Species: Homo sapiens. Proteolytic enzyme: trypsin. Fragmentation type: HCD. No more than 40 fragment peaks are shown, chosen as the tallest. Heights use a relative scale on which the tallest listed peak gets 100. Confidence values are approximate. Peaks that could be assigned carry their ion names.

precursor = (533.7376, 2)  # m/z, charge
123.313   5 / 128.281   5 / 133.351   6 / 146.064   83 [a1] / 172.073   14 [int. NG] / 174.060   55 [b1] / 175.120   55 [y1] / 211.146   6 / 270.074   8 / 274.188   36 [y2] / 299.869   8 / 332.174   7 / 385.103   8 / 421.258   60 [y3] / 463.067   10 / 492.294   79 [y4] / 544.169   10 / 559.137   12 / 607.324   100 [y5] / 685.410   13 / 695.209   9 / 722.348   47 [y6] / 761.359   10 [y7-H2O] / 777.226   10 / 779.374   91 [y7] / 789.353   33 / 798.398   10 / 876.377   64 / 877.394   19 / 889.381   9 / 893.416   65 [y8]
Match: (+42.01)-MNGDDAFVR, probability 0.99
PTMs: acetylation on the N-terminus
Chemical formula: C44H67N13O16S
Mass error: +5.3 ppm
Matched intensity: 73%
Backbone bonds with an ion: 8 of 8
Protein: Protein SSX5 (SSX5, O60225)
Protein positions: 1-9
Order not shown by the fragments: none